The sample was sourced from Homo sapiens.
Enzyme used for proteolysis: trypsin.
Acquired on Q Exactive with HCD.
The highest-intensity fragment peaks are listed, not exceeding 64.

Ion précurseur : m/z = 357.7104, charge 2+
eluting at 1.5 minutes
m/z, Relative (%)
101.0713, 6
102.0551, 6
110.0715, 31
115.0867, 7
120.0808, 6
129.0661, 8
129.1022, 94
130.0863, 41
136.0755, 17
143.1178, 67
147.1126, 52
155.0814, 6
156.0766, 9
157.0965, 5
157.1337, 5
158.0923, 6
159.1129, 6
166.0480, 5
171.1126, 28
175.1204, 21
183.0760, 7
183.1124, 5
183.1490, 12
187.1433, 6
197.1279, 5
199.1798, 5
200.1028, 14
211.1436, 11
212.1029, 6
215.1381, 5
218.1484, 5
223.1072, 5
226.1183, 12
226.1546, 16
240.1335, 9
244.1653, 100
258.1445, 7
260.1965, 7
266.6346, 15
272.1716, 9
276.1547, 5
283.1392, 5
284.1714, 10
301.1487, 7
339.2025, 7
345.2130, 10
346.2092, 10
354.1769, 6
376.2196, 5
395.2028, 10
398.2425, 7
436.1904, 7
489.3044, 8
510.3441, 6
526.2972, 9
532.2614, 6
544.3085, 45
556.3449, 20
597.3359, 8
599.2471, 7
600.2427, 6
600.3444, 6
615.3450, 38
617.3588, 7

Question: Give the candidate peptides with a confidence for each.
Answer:
#1 VAGAATPK [very high, 99%]

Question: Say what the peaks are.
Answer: 101.07: internal AG-CO | 129.07: internal AG | 129.10: y1-H2O | 130.09: y1-NH3 | 143.12: a2 | 147.11: y1 | 171.11: b2 | 200.10: internal AGA | 226.15: y2-H2O | 244.17: y2 | 301.15: internal GAAT | 345.21: y3 | 398.24: y4-H2O | 526.30: y6-H2O | 544.31: y6 | 597.34: y7-H2O | 615.35: y7

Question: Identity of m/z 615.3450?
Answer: The annotation at m/z 615.3450 is y7, which stands for the last 7 residues (AGAATPK), charge 1+.

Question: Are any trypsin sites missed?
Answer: It has none.

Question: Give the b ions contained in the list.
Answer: b2.

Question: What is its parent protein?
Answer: Histone H1.3 (H1-3, P16402), residues 142 to 149.